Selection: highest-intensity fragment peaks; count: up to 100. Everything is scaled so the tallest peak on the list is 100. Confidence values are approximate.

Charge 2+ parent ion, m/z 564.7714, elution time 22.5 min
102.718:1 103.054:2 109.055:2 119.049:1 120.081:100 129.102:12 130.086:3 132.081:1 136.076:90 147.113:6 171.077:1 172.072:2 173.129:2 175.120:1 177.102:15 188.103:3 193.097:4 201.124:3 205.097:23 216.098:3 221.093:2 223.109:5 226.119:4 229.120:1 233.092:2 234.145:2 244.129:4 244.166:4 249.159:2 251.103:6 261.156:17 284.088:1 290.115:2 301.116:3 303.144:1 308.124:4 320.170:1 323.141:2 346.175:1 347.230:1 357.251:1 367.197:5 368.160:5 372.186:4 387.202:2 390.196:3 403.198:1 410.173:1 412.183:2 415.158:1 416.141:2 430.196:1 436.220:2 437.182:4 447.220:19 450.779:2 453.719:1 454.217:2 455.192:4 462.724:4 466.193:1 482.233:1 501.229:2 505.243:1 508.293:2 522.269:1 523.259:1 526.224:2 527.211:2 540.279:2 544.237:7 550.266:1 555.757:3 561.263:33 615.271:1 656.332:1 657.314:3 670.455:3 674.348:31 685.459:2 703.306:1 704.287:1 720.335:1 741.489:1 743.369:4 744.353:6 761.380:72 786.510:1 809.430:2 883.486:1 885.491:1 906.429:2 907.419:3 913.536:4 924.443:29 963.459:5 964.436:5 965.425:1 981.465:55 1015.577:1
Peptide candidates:
1. FGYSLNGENK (99%)
Elemental formula: C50H73N13O17
Error: +3.1 ppm
Backbone bonds with an ion: 9 of 9
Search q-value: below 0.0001
Protein match: Saccharopine dehydrogenase (NADP(+), L-lysine-forming) (Celly_0913, F0RDJ7)
Location: 365-374
Precursor neutral mass: 1127.528 Da
Order not shown by the fragments: none
Ion assignments:
120.081  immonium F
136.076  immonium Y
761.380  y7
981.465  y9
561.263  y5
674.348  y6
924.443  y8
205.097  b2
447.220  y4
261.156  y2
177.102  a2
129.102  y1-H2O
544.237  y5-NH3
147.113  y1
744.353  y7-NH3
251.103  internal-YS
964.436  y9-NH3
368.160  b3
223.109  internal-YS-CO
963.459  y9-H2O
308.124  internal-GYS
437.182  b4-H2O
455.192  b4
743.369  y7-H2O
244.129  y2-NH3
193.097  internal-GY-CO
372.186  y3-H2O
462.724  y8++
390.196  y3
907.419  y8-NH3
201.124  internal-SL
301.116  internal-NGE
657.314  y6-NH3
130.086  y1-NH3
906.429  y8-H2O
173.129  internal-SL-CO
290.115  internal-GYS-H2O
221.093  internal-GY
172.072  internal-NG
233.092  internal-YS-H2O
453.719  y8-H2O++
430.196  y4-NH3
415.158  internal-NGEN
550.266  b5-H2O
656.332  y6-H2O
482.233  y9-H2O++

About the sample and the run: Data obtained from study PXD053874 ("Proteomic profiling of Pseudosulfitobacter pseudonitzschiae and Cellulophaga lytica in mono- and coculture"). The study covers Cellulophaga lytica and Pseudosulfitobacter pseudonitzschiae. The sample: material: cells from agar colonies; medium: RMAR agar (1.2% agar). Peptides were produced with trypsin as the protease. Recorded with HCD fragmentation (instrument: Orbitrap Exploris 480).